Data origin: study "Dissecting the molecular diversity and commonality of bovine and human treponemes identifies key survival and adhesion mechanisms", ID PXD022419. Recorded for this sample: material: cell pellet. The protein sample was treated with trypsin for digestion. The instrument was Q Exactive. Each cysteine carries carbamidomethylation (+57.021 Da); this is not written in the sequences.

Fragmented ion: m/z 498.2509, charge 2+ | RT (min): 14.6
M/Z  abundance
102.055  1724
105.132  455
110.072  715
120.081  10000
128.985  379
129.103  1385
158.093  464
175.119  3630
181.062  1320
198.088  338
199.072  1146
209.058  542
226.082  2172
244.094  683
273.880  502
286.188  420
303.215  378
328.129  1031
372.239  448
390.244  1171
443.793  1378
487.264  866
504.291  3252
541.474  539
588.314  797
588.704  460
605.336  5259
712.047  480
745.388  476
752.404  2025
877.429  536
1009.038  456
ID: ENFTNSKR 0.99
Theoretical neutral mass: 994.4832 Da | Precursor error: +4.1 ppm | Intensity explained: 73% | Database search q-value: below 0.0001 | Neutral mass: 994.487 Da | Residues the ladder does not order: E1-N2
Fragment ions: 102.06 a1, 120.08 immonium F, 158.09 y1-NH3, 175.12 y1, 226.08 b2-H2O, 244.09 b2, 286.19 y2-NH3, 303.22 y2, 372.24 y3-H2O, 390.24 y3, 487.26 y4-NH3, 504.29 y4, 588.31 y5-NH3, 605.34 y5, 752.40 y6